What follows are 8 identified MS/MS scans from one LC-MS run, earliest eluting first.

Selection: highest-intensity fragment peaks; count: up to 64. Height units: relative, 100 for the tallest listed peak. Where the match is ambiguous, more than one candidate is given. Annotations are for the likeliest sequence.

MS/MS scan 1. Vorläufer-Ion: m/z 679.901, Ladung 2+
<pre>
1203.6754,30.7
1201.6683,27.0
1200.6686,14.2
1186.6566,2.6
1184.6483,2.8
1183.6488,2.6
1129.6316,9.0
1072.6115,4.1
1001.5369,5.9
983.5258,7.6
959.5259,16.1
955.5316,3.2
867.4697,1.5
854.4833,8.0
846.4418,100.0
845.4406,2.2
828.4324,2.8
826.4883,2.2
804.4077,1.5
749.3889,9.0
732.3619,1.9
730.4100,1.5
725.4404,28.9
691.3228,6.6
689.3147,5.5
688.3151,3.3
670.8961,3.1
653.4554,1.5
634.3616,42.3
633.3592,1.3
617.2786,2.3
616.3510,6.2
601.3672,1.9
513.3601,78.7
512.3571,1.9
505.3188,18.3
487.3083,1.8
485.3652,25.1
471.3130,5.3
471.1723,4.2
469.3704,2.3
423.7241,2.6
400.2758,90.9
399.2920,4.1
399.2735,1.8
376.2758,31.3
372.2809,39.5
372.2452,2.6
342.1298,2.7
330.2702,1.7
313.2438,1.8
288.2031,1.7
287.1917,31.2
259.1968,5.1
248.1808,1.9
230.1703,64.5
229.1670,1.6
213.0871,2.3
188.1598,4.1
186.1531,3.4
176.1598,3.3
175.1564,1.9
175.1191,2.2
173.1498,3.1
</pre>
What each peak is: internal-PD (213.09), intact tag (230.17), a1 (259.20), b1 (287.19), internal-PDE (342.13), a2 (372.28), y1 (376.28), b2 (400.28), y5++ (423.72), internal-PDEE (471.17), a3 (485.37), y2-H2O (487.31), y2 (505.32), b3 (513.36), y3-H2O (616.35), y3 (634.36), prec-H2O++ (670.90), b5 (725.44), y4-NH3 (732.36), y4 (749.39), a6 (826.49), y5-H2O (828.43), y5 (846.44), b6 (854.48), a7 (955.53), y6 (959.53), b7 (983.53), y7 (1072.61)
Leading candidate: (+229.16)-GLLPDEEK(+229.16) (confidence 0.99)
Molecular formula: C55[13C]8H105N11[15N]2O19
Calculated mass: 1357.7859 Da
Cleavages seen: 7 of 7
Protein: Splicing factor 3A subunit 1 (Sf3a1, Q9VEP9)
Taxon: Drosophila melanogaster
Precursor neutral mass: 1357.787 Da
Residues whose order the peaks leave open: none

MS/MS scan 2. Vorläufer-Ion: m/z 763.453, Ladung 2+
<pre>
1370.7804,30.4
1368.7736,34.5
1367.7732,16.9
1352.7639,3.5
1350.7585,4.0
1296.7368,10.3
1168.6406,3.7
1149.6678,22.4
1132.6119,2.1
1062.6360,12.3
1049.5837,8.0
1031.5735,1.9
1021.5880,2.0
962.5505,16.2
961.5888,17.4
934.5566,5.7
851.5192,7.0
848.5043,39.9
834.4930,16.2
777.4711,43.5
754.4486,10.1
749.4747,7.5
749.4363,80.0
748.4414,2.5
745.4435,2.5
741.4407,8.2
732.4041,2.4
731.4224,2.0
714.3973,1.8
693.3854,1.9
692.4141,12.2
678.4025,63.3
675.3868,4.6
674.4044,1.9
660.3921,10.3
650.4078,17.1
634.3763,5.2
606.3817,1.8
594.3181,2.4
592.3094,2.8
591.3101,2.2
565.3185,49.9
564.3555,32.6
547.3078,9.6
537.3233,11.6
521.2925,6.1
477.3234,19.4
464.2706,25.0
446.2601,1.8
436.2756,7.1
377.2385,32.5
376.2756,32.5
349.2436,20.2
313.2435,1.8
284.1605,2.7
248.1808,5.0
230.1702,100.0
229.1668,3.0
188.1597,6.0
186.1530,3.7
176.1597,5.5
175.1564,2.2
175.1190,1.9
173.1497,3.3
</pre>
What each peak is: intact tag (230.17), a1 (349.24), y1 (376.28), b1 (377.24), a2 (436.28), b2-H2O (446.26), b2 (464.27), y2 (477.32), a3 (537.32), b3-H2O (547.31), y3 (564.36), b3 (565.32), a4 (650.41), b4-H2O (660.39), y4-H2O (674.40), y4-NH3 (675.39), b4 (678.40), y4 (692.41), y5-H2O (731.42), y5-NH3 (732.40), y5 (749.44), a5 (749.47), prec-H2O++ (754.45), b5 (777.47), b6 (834.49), y6 (848.50), a7 (934.56), y7 (961.59), b7 (962.55), a8 (1021.59), b8-H2O (1031.57), b8 (1049.58), y8 (1062.64), b9-H2O (1132.61), y9 (1149.67)
Leading candidate: (+229.16)-FSTLVGQSTK(+229.16) (confidence 0.99)
Molecular formula: C63[13C]8H118N14[15N]2O20
Calculated mass: 1524.8917 Da
Cleavages seen: 9 of 9
Precursor neutral mass: 1524.891 Da
Residues whose order the peaks leave open: none

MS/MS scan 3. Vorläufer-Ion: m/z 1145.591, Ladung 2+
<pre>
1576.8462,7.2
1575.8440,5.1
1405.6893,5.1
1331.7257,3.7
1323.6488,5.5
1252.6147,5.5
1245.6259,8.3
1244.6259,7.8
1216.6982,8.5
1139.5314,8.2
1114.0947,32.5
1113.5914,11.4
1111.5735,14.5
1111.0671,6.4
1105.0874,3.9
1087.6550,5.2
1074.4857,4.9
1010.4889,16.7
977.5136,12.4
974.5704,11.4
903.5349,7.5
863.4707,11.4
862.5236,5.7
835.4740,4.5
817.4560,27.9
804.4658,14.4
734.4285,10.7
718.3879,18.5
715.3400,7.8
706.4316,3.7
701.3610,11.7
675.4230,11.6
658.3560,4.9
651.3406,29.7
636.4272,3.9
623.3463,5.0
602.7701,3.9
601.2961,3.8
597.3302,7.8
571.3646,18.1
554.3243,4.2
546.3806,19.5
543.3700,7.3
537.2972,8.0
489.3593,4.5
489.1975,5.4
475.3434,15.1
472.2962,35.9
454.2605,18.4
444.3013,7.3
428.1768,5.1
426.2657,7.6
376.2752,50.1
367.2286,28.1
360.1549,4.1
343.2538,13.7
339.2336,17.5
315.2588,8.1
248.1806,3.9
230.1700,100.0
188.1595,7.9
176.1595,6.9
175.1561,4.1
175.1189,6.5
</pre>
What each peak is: intact tag (230.17), a1 (339.23), internal-PFD (360.15), b1 (367.23), y1 (376.28), a2 (426.27), b2 (454.26), y2 (475.34), internal-PFDE (489.20), b3-CH4SO (537.30), y3 (546.38), b3 (601.30), b4-CH4SO (651.34), y4 (675.42), b4 (715.34), y5 (804.47), y6 (903.53), y7 (974.57), b7-CH4SO (1010.49), b7 (1074.49), y8 (1087.66), prec-CH4SO++ (1113.59), b8-CH4SO (1139.53), y9 (1216.70), b9-CH4SO (1252.61), b10-CH4SO (1323.65), y10 (1331.73), y12 (1575.84), y12 isotope (1576.85)
Leading candidate: (+229.16)-HSM(+15.99)NPFDEIAVEEAVK(+229.16) (confidence 0.99)
Molecular formula: C95[13C]8H162N22[15N]2O32S
Calculated mass: 2289.1717 Da
Cleavages seen: 14 of 15
Protein: Electron transfer flavoprotein subunit beta (Etfb, Q8MR58)
Taxon: Drosophila melanogaster
Precursor neutral mass: 2289.167 Da
Residues whose order the peaks leave open: P5-F6

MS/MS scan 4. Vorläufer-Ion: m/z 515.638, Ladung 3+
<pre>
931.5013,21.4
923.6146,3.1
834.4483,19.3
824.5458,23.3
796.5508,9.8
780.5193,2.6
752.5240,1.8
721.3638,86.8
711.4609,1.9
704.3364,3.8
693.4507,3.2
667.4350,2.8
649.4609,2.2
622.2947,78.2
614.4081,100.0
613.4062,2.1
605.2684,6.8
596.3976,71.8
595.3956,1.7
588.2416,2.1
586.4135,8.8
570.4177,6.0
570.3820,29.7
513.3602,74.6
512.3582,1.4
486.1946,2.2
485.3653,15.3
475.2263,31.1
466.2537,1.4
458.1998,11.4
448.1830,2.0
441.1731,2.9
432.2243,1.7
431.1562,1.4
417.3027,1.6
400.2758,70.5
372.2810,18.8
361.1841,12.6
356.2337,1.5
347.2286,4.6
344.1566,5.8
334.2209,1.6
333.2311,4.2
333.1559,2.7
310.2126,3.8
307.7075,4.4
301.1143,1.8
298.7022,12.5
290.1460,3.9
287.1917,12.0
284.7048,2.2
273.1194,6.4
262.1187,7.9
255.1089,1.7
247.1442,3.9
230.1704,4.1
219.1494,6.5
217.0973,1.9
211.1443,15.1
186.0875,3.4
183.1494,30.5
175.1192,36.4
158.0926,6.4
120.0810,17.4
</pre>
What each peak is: imm. F (120.08), y1-NH3 (158.09), y1 (175.12), internal-PI-CO (183.15), internal-NA (186.09), internal-PI (211.14), internal-VF-CO (219.15), intact tag (230.17), internal-VF (247.14), internal-FN (262.12), y2-NH3 (273.12), b1 (287.19), y2 (290.15), internal-NAD (301.11), internal-PIV (310.21), internal-FNA (333.16), y3-NH3 (344.16), y3 (361.18), a2 (372.28), b2 (400.28), internal-VFNA (432.22), internal-FNAD (448.18), y4-NH3 (458.20), y8++ (466.25), y4 (475.23), a3 (485.37), b3 (513.36), a4 (586.41), b4-H2O (596.40), y5-NH3 (605.27), b4 (614.41), y5 (622.29), b5-H2O (693.45), y6-NH3 (704.34), b5 (711.46), y6 (721.36), a6 (796.55), b6 (824.55), y7 (834.45), b7 (923.61), y8 (931.50)
Leading candidate: (+229.16)-GLITPIVFNADR (confidence 0.99)
Molecular formula: C68[13C]4H118N17[15N]O19
Calculated mass: 1543.8925 Da
Cleavages seen: 11 of 11
Precursor neutral mass: 1543.892 Da
Residues whose order the peaks leave open: none

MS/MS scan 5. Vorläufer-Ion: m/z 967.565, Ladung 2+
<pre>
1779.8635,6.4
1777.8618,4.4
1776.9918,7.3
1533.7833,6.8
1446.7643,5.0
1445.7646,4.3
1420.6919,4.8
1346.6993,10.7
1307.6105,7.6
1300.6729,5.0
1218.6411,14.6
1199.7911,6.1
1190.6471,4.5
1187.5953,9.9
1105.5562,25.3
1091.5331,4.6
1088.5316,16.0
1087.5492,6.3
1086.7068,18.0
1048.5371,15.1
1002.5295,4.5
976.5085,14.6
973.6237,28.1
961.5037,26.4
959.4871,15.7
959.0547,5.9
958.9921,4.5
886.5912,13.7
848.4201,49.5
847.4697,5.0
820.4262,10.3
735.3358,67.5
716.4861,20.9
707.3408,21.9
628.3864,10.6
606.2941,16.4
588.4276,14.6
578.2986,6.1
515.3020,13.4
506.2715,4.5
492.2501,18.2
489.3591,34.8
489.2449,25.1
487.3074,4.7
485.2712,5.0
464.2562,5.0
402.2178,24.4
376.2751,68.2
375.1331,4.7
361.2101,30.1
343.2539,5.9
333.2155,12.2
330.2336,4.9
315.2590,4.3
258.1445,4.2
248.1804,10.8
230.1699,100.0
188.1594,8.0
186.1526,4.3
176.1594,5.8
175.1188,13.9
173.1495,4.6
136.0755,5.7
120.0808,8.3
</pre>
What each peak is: intact tag (230.17), internal-ISG (258.14), a1 (333.22), b1 (361.21), internal-MNE (375.13), y1 (376.28), a2 (464.26), y2 (489.36), b2 (492.25), a3 (578.30), y3 (588.43), b3 (606.29), a4 (707.34), y4 (716.49), b4 (735.34), a5 (820.43), b5 (848.42), y6 (886.59), prec-NH3++ (959.05), b6 (961.50), y7 (973.62), b7 (1048.54), y8 (1086.71), b8-H2O (1087.55), b8-NH3 (1088.53), b8 (1105.56), a9 (1190.65), y9 (1199.79), b9 (1218.64), b10 (1346.70), b11 (1445.76), b11 isotope (1446.76)
Leading candidate: (+229.16)-MMNEIISGIQVIK(+229.16) (confidence 0.99)
Molecular formula: C80[13C]8H154N18[15N]2O23S2
Calculated mass: 1933.1146 Da
Cleavages seen: 12 of 12
Precursor neutral mass: 1933.115 Da
Residues whose order the peaks leave open: none

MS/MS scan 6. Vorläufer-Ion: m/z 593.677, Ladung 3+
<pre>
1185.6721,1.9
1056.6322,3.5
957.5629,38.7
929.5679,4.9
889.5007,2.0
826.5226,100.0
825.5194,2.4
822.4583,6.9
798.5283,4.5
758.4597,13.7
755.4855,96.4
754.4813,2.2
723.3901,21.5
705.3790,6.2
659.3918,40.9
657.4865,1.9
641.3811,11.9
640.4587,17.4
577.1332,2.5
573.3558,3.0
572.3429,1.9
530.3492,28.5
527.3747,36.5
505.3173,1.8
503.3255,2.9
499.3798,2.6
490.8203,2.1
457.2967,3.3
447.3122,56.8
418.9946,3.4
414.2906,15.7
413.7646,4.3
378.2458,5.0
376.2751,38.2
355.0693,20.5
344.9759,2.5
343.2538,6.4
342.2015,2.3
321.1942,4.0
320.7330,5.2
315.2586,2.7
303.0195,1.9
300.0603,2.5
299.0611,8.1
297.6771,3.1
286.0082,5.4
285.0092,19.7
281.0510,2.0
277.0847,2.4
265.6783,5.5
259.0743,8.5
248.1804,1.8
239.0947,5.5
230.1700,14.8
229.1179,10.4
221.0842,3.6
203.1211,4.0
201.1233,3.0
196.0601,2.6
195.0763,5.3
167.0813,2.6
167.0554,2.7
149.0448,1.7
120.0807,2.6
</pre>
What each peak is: internal-LD-CO (201.12), internal-LD (229.12), intact tag (230.17), internal-EM(+15.99)-H2O (259.07), y3-CH4SO++ (265.68), internal-EM(+15.99) (277.08), y3++ (297.68), a1 (315.26), internal-LLD (342.20), b1 (343.25), y1 (376.28), b2 (414.29), y2 (447.31), a3 (499.38), b3 (527.37), y3-CH4SO (530.35), prec-CH4SO+++ (572.34), b4 (640.46), y4-CH4SO (659.39), y4-H2O (705.38), y4 (723.39), b5 (755.49), y5-CH4SO (758.46), a6 (798.53), y5 (822.46), b6 (826.52), y6-CH4SO (889.50), a7 (929.57), b7 (957.56), b8 (1056.63), b9 (1185.67)
Leading candidate: (+229.16)-LALLDAMVEM(+15.99)AK(+229.16) (confidence 0.99)
Molecular formula: C73[13C]8H141N15[15N]2O22S2
Calculated mass: 1778.0088 Da
Cleavages seen: 11 of 11
Protein: Cytochrome P450 4g1 (Cyp4g1, Q9V3S0)
Taxon: Drosophila melanogaster
Precursor neutral mass: 1778.009 Da
Residues whose order the peaks leave open: none

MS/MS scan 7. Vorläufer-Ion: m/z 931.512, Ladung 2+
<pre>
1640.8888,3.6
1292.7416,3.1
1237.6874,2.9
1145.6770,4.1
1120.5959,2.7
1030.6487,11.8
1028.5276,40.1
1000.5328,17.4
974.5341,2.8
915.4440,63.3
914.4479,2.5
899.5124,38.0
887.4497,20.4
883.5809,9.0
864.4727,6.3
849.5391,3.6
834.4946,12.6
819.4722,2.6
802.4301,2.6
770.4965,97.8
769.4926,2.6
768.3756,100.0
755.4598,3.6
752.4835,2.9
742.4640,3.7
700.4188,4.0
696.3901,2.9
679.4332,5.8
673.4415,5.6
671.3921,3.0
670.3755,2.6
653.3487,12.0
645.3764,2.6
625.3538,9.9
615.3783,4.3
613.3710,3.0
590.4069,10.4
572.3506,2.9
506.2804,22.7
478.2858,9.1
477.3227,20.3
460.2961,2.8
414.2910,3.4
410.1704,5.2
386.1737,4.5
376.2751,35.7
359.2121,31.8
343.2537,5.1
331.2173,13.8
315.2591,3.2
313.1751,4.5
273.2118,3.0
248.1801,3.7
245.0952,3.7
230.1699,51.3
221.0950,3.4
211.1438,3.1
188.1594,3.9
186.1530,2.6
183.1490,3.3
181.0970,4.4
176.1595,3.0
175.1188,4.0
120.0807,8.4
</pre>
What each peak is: imm. F (120.08), internal-IP-CO (183.15), internal-IP (211.14), intact tag (230.17), internal-PM(+15.99) (245.10), a1 (331.22), b1 (359.21), y1 (376.28), internal-FFD (410.17), y2-NH3 (460.30), y2 (477.32), a2 (478.29), b2 (506.28), y3 (590.41), a3 (625.35), b3 (653.35), y4-CH4SO (673.44), b4 (768.38), y5-CH4SO (770.50), y5 (834.49), y6-CH4SO (883.58), a5 (887.45), prec-CH4SO++ (899.51), b5 (915.44), a6 (1000.53), b6 (1028.53), y7-CH4SO (1030.65), y8-CH4SO (1145.68), y9-CH4SO (1292.74)
Leading candidate: (+229.16)-EFFDFIPM(+15.99)LTK(+229.16) (confidence 0.99)
Molecular formula: C84[13C]8H138N14[15N]2O22S
Calculated mass: 1861.0101 Da
Cleavages seen: 9 of 10
Protein: Epoxide hydrolase (Jheh3, A0A023SGM0)
Taxon: Drosophila melanogaster
Precursor neutral mass: 1861.009 Da
Residues whose order the peaks leave open: P7-M8

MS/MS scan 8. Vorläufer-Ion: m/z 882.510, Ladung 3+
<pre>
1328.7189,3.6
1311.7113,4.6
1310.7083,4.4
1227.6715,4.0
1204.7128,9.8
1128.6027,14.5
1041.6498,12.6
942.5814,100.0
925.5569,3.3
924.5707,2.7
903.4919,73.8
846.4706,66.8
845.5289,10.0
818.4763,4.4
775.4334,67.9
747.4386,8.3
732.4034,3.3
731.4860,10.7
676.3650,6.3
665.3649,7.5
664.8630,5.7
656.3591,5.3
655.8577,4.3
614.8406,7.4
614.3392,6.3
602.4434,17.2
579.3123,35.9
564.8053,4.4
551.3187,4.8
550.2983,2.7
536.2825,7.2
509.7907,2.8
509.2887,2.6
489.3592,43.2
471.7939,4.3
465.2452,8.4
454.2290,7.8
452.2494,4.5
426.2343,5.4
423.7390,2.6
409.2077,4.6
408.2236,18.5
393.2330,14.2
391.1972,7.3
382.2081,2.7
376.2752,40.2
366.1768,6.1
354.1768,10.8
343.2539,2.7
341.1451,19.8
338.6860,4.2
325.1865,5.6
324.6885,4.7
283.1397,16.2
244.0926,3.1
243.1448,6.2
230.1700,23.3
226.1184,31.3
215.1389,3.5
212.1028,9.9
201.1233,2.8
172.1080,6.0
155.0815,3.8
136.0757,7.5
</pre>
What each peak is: imm. Y (136.08), internal-GP (155.08), internal-VT (201.12), internal-PN (212.10), internal-TL (215.14), internal-PQ (226.12), intact tag (230.17), internal-NE (244.09), internal-GPQ (283.14), internal-PQV (325.19), internal-PNE (341.15), internal-AGPQ (354.18), y1 (376.28), internal-GPQV (382.21), b1 (393.23), internal-PQVT (426.23), internal-PNEI (454.23), y6++ (471.79), y2 (489.36), internal-PVAGPQ (550.30), a2 (551.32), b2 (579.31), y3 (602.44), b3 (676.37), y4 (731.49), a4 (747.44), b4 (775.43), a5 (818.48), y5 (845.53), b5 (846.47), b6 (903.49), y6-H2O (924.57), y6-NH3 (925.56), y6 (942.58), y7 (1041.65), b8 (1128.60), y8 (1204.71), b9 (1227.67), b10-H2O (1310.71), b10-H2O isotope (1311.71), b10 (1328.72)
Leading candidate: (+229.16)-YWPVAGPQVTLYVPNEILK(+229.16) (confidence 0.99)
Molecular formula: C122[13C]8H199N25[15N]2O31
Calculated mass: 2644.5034 Da
Cleavages seen: 17 of 18
Protein: Beta galactosidase, isoform A (Gal, Q9VMJ5)
Taxon: Drosophila melanogaster
Precursor neutral mass: 2644.508 Da
Residues whose order the peaks leave open: P7-Q8

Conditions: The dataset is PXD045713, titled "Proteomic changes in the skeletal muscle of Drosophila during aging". The sample analysed here came from Drosophila melanogaster. The sample: run type: fraction series; strain: w1118; material: thorax (skeletal muscle), male; mixed conditions: age 1 week and 8 weeks; fraction: 12. Protein digestion was performed with trypsin. Fragmentation by HCD; spectra measured on Orbitrap Fusion.